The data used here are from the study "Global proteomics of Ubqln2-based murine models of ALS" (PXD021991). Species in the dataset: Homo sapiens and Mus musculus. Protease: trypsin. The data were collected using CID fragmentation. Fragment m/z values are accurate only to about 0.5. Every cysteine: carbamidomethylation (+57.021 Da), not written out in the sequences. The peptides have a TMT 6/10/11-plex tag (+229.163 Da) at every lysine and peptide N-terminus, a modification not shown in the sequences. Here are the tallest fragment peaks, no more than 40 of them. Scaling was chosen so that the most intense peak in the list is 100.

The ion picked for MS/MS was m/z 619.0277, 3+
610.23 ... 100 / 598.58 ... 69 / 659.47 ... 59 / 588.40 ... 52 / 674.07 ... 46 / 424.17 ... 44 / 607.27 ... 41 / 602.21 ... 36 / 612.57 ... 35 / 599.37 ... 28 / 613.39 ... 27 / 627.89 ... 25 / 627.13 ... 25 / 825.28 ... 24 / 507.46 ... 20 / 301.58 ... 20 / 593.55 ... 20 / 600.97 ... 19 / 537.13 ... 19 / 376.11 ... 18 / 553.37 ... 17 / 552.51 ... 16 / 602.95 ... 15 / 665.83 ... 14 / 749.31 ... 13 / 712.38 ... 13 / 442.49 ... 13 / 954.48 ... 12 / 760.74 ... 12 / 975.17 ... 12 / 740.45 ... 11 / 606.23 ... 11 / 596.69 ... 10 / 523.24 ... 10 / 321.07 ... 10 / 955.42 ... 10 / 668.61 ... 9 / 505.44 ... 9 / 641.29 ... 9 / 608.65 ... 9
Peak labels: y1 +K at 376.11, y3 +PE at 602.21, y3²⁺ at 301.58, y4 +G at 659.47, y11²⁺ at 749.31, b4 at 712.38, b5 +L at 825.28, b6 +E at 954.48, b8²⁺ +NQ at 598.58, b9²⁺ +G at 627.13, y4-H2O at 641.29, b11²⁺ or y11-H2O²⁺ at 740.45, b6 iso1 at 955.42
What it could be:
1. QLQLLENQGPEK (confident)
Calculated monoisotopic mass: 1854.0617 Da
Error: -0.2 ppm
Explained intensity: 33%
Bonds covered: 7 of 11
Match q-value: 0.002
From protein: Msx2-interacting protein (Spen, Q62504)
Residues: 1130-1141
Precursor neutral mass: 1854.061 Da
Stretches of unproven order: L2-L4, N7-Q8, P10-E11